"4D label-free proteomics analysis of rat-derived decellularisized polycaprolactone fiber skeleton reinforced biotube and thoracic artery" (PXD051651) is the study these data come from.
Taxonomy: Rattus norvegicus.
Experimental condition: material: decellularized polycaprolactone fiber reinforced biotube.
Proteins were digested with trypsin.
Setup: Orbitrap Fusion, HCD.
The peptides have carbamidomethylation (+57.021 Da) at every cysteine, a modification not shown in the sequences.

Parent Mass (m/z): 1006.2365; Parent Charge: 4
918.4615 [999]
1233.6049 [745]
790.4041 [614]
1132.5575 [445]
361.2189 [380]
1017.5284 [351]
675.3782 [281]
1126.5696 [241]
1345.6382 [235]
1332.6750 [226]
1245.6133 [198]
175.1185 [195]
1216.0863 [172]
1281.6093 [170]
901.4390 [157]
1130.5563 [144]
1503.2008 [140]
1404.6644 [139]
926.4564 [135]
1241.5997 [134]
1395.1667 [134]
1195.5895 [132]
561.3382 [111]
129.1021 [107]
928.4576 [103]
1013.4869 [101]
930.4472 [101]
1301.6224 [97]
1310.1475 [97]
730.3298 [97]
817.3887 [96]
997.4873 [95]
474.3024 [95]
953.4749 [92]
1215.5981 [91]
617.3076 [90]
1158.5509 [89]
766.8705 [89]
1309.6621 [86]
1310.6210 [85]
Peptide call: GDSPASSKPVSIN[+0.9840]YQTEIDKPSQMQVTDVQDNSISVR (prob. 98%)
PTMs: deamidation on N13
Calculated monoisotopic mass: 4020.9222 Da
Backbone bonds with an ion: 22 of 36
Protein: Fibronectin (Fn1, P04937)
Residues: 1615-1651
Species: Rattus norvegicus
Order not fixed by the main ion series: G1-K8, P9-V10, I18-Q23, S35-V36
Ions assigned:
mz,ion
175.1185,y1+
361.2189,y3+
474.3024,y4+
561.3382,y5+
617.3076,y11++
675.3782,y6+
730.3298,b8+
766.8705,b15++
790.4041,y7+
817.3887,b16++
901.4390,y8-NH3+
918.4615,y8+
926.4564,b10+
930.4472,b26+++
1013.4869,b11+
1017.5284,y9+
1126.5696,b12+
1130.5563,y20++
1132.5575,y10+
1215.5981,y11-H2O+
1216.0863,b23++
1233.6049,y11+
1241.5997,b13+
1245.6133,y22++
1281.6093,b24++
1332.6750,y12+
1345.6382,b25++
1395.1667,b26++
1404.6644,b14+
1503.2008,b28++